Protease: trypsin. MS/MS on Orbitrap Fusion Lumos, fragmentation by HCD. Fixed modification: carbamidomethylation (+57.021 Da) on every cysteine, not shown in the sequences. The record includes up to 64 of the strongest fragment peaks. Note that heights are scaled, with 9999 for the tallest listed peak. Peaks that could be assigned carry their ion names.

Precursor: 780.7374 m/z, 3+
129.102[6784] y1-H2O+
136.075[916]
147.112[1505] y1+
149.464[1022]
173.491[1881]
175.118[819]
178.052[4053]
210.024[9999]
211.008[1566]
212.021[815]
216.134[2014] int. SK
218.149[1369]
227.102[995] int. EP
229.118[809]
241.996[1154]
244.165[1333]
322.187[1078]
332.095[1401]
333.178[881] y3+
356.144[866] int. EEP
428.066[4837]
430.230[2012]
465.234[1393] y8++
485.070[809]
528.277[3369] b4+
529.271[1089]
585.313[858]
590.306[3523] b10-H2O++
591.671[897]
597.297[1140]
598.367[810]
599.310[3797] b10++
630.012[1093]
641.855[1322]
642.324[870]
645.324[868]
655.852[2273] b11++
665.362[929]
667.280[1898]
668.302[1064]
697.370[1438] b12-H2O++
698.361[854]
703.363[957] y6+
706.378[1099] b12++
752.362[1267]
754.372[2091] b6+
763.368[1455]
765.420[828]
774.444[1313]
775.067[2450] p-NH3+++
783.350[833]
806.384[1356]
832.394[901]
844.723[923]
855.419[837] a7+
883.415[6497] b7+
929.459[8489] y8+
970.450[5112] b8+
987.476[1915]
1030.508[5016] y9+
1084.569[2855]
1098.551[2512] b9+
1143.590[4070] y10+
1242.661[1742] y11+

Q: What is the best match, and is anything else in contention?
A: RLEEPEESKVLTPEEQLADK, very high, 99%

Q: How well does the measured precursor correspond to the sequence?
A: That is an error of +2.0 ppm, since the calculated m/z is 780.7358.